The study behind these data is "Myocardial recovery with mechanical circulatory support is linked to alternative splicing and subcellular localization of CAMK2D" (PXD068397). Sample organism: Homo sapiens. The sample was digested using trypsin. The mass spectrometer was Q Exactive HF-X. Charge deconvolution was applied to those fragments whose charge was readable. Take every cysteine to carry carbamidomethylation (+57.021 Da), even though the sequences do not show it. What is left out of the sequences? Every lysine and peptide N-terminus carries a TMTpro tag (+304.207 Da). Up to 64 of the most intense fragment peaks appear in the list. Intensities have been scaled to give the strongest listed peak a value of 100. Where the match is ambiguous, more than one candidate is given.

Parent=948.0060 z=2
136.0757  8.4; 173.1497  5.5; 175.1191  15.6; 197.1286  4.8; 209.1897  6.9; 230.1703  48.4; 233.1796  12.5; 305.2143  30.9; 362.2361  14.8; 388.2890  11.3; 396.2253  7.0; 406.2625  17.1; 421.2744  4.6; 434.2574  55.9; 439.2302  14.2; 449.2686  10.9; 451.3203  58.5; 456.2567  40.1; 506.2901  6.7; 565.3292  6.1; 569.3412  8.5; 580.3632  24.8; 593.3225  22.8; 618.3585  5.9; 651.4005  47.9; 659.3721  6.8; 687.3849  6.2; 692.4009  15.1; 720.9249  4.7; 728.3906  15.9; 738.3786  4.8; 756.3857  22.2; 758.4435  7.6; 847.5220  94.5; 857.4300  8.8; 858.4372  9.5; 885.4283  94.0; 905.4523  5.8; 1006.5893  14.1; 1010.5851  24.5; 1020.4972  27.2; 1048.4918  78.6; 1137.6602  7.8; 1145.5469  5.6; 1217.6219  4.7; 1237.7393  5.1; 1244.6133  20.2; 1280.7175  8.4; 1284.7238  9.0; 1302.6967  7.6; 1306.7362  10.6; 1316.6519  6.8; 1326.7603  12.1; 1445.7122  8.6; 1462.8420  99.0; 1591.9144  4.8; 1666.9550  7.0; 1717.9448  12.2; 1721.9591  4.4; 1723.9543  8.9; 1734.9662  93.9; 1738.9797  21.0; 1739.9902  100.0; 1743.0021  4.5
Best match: GSGSYEYPVAEK, probability 99%
Modified residues: only the fixed ones
Formula: C73[13C]14H133N15[15N]4O27
Mass error: +0.3 ppm
Intensity explained: 47%
Protein match: Gap junction alpha-5 protein (GJA5, P36382)
Location: 119-130
Species: Homo sapiens
Measured neutral mass: 1893.997 Da
Order not shown by the fragments: none
Fragment annotation: 847.5220 = y5+, 885.4283 = b6+, 1048.4918 = b7+, 451.3203 = y1+, 651.4005 = y3+, 305.2143 = intact tag, 1020.4972 = a7+, 580.3632 = y2+, 1010.5851 = y6+, 593.3225 = b4+, 756.3857 = b5+, 1244.6133 = b9+, 728.3906 = a5+, 362.2361 = b1+, 449.2686 = b2+, 858.4372 = a6+ isotope, 857.4300 = a6+, 136.0757 = Imm-Y, 1302.6967 = y8+, 506.2901 = b3+, 565.3292 = a4+, 1145.5469 = b8+, 738.3786 = b5-H2O+, 421.2744 = a2+